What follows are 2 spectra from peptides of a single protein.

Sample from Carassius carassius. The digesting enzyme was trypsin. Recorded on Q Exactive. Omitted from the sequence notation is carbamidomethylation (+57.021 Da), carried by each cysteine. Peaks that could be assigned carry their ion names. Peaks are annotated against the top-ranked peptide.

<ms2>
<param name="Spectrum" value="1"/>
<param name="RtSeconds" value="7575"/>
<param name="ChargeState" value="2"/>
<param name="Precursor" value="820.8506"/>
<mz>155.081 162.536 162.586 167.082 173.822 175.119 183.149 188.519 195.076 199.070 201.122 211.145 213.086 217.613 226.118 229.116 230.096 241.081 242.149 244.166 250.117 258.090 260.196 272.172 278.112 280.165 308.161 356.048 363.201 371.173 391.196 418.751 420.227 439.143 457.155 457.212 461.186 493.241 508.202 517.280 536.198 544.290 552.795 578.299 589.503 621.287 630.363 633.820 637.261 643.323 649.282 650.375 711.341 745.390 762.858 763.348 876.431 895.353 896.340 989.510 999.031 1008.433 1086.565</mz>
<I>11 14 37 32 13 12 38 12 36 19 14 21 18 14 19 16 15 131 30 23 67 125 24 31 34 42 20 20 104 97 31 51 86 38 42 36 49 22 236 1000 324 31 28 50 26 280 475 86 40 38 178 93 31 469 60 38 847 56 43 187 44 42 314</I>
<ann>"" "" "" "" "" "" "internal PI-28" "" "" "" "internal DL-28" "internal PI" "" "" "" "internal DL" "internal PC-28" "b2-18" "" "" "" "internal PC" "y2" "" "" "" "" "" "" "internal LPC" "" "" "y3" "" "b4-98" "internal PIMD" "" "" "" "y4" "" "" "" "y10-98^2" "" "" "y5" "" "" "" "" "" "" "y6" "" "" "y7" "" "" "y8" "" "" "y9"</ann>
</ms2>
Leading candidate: EEES[Phospho]PIMDLPCLK [99%]

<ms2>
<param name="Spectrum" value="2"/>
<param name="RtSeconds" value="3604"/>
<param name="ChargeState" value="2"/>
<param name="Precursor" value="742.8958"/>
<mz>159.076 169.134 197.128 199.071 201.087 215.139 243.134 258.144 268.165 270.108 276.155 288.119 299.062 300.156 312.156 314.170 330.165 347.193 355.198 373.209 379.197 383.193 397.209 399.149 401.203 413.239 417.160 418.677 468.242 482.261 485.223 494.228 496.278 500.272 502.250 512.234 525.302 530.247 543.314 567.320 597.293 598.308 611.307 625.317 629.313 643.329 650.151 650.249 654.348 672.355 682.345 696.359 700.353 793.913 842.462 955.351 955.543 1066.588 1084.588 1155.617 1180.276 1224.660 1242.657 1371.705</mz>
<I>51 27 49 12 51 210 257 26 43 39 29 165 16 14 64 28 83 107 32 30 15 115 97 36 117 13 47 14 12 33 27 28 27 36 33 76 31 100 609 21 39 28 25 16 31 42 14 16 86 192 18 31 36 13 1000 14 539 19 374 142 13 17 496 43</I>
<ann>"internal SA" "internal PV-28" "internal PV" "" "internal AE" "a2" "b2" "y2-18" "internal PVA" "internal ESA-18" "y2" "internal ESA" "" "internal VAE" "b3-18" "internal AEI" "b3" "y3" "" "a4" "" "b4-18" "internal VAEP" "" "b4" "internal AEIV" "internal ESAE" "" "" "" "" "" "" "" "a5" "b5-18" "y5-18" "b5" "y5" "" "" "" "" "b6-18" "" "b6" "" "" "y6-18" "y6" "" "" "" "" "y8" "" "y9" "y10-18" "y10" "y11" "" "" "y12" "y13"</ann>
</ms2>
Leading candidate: LESAEIVAEPVAEK [99%]

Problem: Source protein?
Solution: Microtubule-associated protein 1B-like isoform X1 (LOC113066880, A0A6P6ME03, Carassius auratus).